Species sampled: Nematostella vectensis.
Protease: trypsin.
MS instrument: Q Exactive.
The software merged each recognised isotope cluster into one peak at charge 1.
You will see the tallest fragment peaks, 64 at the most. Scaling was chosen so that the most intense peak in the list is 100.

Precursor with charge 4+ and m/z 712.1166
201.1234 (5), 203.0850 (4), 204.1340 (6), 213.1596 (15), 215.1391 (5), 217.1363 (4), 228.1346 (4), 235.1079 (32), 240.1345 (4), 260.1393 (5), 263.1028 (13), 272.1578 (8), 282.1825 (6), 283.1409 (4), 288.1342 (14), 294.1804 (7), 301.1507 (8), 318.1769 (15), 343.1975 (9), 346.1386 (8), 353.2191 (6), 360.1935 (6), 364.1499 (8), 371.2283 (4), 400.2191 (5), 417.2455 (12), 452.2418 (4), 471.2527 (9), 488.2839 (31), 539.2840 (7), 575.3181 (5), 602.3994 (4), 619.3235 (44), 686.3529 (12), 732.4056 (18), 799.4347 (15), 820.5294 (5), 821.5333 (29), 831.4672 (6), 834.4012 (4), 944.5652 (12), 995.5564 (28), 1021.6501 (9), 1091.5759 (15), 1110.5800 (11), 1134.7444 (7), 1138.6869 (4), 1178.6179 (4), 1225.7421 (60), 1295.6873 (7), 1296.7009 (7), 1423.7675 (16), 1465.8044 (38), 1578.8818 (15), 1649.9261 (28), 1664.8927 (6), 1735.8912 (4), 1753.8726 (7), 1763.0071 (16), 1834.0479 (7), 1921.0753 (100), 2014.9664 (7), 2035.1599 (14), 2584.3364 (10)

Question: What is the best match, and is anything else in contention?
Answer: DFTLDELKEYDGLKSPYVLMAVNGK
Probability: 99%

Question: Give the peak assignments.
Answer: {"204.1340": "y2", "235.1079": "a2", "263.1028": "b2", "301.1507": "y3-NH3", "318.1769": "y3", "346.1386": "b3-H2O", "353.2191": "internal ELK-H2O", "360.1935": "internal PYV", "364.1499": "b3", "371.2283": "internal ELK", "400.2191": "y4-NH3", "417.2455": "y4", "471.2527": "y5-NH3", "488.2839": "y5", "619.3235": "y6", "732.4056": "y7", "831.4672": "y8", "1178.6179": "y11", "2014.9664": "b17"}

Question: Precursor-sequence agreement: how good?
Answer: Referenced to the computed m/z of 712.1137, the error is +4.1 ppm.